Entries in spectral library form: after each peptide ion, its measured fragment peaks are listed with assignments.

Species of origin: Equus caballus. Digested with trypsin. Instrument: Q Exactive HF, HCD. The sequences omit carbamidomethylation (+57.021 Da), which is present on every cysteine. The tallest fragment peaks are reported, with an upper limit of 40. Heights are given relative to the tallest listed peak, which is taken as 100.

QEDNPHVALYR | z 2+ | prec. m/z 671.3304
147.113 5
175.119 16 y1
204.086 7
212.103 5 int NP
228.163 16
230.114 6 a2
235.119 8 int PH
240.098 6 b2-H2O
241.082 7 b2-NH3
258.109 6 b2
338.181 9 y2
355.125 9 b3-H2O
356.110 5 b3-NH3
373.136 5 b3
379.719 12 y6 2+
425.127 7
428.246 31 y7 2+
451.267 8 y3
452.142 6
469.168 10 b4-H2O
470.154 7 b4-NH3
522.304 49 y4
542.782 7 y9 2+
607.301 6 y10 2+
612.789 5
621.371 38 y5
653.318 7
653.813 16
654.305 20
662.325 73 p-H2O 2+
662.820 100 p-NH3 2+
676.264 7
704.264 13 b6-NH3
758.433 18 y6
803.337 7 b7-NH3
855.483 62 y7
874.368 5 b8-NH3
904.921 5
969.521 14 y8
1084.555 22 y9
Assignment confidence: near certain

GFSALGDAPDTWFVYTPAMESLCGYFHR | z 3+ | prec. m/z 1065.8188
175.119 12 y1
177.103 17 a2
205.098 12 b2
228.157 33
228.189 13
274.120 34 b3-H2O
286.139 6 int LGD
292.130 11 b3
300.137 10 int PAM
314.136 13 int PDT
345.155 24 b4-H2O
363.168 11 b4
420.188 9 y6 2+
430.250 6
500.213 9 int PDTW
619.287 7
635.272 8
647.287 11 int PDTWF
679.323 7 y5
734.835 8
742.332 8
746.351 11 int PDTWFV
839.367 12 y6
1039.490 14 y8
1071.495 7
1168.533 14 y9
1184.568 9
1299.571 9 y10
1313.617 13
1370.609 8 y11
1384.640 25
1467.651 100 y12
1497.723 10
1568.693 36 y13
1731.772 40 y14
1732.753 32
1830.854 16 y15
1831.832 9
1977.852 8
1978.954 9
Assignment confidence: near certain

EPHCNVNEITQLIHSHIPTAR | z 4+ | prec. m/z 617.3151
228.169 31
230.113 20 int TQ
244.093 12 int NE
251.151 18 int IH
337.639 15
343.198 15 int ITQ
346.155 18 b3-H2O
444.257 77 y4
445.670 21
459.754 16 y8 2+
481.691 12 b8-H2O 2+
516.287 14 y9 2+
529.300 48
557.341 11 y5
569.255 10
572.829 17 y10 2+
620.222 19 b5-H2O
628.354 24 y11-NH3 2+
636.864 14 y11 2+
687.386 100 y12 2+
694.411 16 y6
699.408 22
710.344 16
719.295 20 b6-H2O
737.308 10 b6
743.928 27 y13 2+
770.442 12
781.429 38 y7
789.377 10
808.447 12 y14 2+
813.382 14
814.375 17
827.466 23
833.339 10 b7-H2O
851.353 10 b7
918.484 38 y8
928.506 10
962.391 21 b8-H2O
980.392 22 b8
1031.568 15 y9
Assignment confidence: near certain

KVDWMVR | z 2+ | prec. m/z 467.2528
101.108 7 a1
102.055 5
120.081 25
129.102 71
136.076 8
141.066 6
147.113 7
159.076 11
175.119 16 y1
183.149 16
187.071 10
199.181 33
211.145 4 b2-NH3
227.176 10
228.169 23 b2
294.181 5
300.180 6
403.231 5
404.225 8
405.229 8 y3
410.697 11
458.739 15 p-NH3 2+
528.280 10
537.350 9
567.288 19
591.307 47 y4
599.350 15
608.291 14
643.307 7
660.411 10
666.358 7
706.334 100 y5
707.364 52
708.379 10
709.436 6
723.330 5
737.432 18
805.402 65 y6
815.387 6
820.436 13
Assignment confidence: near certain